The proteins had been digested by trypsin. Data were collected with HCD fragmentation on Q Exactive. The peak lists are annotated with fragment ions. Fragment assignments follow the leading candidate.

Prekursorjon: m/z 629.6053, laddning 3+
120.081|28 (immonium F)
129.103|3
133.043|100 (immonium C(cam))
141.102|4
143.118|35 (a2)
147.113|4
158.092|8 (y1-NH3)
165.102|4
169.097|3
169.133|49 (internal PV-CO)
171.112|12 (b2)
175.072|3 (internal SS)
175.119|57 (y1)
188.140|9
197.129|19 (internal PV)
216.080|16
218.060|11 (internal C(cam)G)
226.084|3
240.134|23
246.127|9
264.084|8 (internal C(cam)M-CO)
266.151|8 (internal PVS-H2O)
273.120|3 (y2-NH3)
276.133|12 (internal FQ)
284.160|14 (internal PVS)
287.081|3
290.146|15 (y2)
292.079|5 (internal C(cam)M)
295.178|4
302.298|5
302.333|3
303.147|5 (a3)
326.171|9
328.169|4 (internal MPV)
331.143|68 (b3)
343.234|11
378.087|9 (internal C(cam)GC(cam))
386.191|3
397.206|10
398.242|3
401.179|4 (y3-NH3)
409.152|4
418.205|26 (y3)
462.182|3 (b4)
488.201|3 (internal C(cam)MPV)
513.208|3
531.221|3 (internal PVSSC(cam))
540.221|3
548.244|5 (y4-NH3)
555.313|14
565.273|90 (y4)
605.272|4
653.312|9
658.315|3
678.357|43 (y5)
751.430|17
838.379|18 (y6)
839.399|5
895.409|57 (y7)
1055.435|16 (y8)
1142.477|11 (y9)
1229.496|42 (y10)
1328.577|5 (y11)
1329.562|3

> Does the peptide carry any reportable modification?
Yes, as follows: carbamidomethylation on C3, carbamidomethylation on C9 and carbamidomethylation on C11.

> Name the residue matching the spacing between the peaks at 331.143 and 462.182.
It works out to 131.039, which fits methionine (M) (residue mass 131.040).

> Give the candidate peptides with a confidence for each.
GLC(cam)MPVSSC(cam)GC(cam)IFQDR, probability 99%

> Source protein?
Mucin-2 (Fcgbpl1, E9PVG8), residues 375 to 390.